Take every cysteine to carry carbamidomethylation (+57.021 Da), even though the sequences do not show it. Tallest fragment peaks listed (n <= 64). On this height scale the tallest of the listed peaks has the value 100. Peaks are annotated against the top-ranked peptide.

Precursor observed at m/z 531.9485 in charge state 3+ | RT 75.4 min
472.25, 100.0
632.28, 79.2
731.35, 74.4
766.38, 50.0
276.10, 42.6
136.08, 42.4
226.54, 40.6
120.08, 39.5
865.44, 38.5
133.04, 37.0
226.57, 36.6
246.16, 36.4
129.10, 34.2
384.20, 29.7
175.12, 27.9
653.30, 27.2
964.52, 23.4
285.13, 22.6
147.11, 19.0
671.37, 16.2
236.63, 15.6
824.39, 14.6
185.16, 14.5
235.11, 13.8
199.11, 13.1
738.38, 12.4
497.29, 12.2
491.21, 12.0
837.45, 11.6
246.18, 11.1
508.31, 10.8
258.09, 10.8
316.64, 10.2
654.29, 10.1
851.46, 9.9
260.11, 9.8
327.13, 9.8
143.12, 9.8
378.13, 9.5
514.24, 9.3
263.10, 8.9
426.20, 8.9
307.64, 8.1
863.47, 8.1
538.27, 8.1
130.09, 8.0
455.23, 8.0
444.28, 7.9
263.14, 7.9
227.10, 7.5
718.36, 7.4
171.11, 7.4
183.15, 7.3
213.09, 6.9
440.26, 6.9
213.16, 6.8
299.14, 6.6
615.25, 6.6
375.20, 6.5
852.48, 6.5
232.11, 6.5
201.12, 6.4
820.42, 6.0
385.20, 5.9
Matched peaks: 120.08 = imm F; 129.10 = y1-H2O+; 130.09 = y1-NH3+; 136.08 = imm Y; 147.11 = y1+; 246.18 = y2+; 285.13 = b2+; 384.20 = b3+; 497.29 = b4+; 508.31 = y4+; 671.37 = y5+; 824.39 = b7+
First choice: FHVLPDDVYYVVK (firm)
Modified residues: none
Monoisotopic mass: 1592.8239 Da
Precursor error: -0.1 ppm
Cleavages seen: 8 of 12
Organism: Fervidobacterium changbaicum
Peptide ends: one end was not made by the enzyme
Order taken from the database: F1-H2, P5-D7, Y10-V11

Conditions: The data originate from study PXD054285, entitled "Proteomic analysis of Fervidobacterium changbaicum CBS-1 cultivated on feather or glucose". The sample comes from Fervidobacterium changbaicum. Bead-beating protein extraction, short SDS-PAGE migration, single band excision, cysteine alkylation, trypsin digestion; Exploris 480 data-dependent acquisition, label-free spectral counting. Recorded for this sample: strain: CBS-1; genome: CP026721. Digested with trypsin. Measurements were performed with Orbitrap Exploris 480 as the instrument.